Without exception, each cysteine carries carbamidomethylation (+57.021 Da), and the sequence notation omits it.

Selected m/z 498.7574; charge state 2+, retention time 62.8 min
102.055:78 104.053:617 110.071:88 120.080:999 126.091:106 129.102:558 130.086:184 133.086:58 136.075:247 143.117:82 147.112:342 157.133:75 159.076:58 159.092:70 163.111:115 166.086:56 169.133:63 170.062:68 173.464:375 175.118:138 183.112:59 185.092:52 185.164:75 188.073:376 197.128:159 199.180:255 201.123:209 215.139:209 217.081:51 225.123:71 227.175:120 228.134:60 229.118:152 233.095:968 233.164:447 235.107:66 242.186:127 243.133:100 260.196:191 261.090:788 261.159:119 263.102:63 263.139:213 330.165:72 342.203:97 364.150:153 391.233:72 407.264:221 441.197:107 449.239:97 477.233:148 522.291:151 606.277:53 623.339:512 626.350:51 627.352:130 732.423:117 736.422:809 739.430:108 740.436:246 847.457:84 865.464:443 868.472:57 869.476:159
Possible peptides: {"MEITDFLK": "99%"}
Modifications: none
Calculated mass: 995.4998 Da
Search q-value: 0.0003
Precursor neutral mass: 995.500 Da
Annotated peaks: 147.112 = y1 | 260.196 = y2 | 407.264 = y3 | 522.291 = y4 | 623.339 = y5 | 736.422 = y6 | 865.464 = y7 | 261.090 = b2 | 129.102 = y1-H2O | 130.086 = y1-NH3 | 242.186 = y2-H2O | 847.457 = y7-H2O | 233.095 = a2 | 197.128 = internal-IT-H2O | 215.139 = internal-IT | 217.081 = internal-TD | 225.123 = internal-EI-H2O | 233.164 = internal-FL-CO | 235.107 = internal-DF-CO | 243.133 = internal-EI | 261.159 = internal-FL | 263.102 = internal-DF | 330.165 = internal-ITD | 364.150 = internal-TDF | 477.233 = internal-ITDF | 102.055 = immonium E | 104.053 = immonium M | 120.080 = immonium F

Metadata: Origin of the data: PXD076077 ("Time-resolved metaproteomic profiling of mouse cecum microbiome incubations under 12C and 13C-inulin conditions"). Proteolysis: trypsin. Run on Orbitrap Fusion, fragmented with HCD.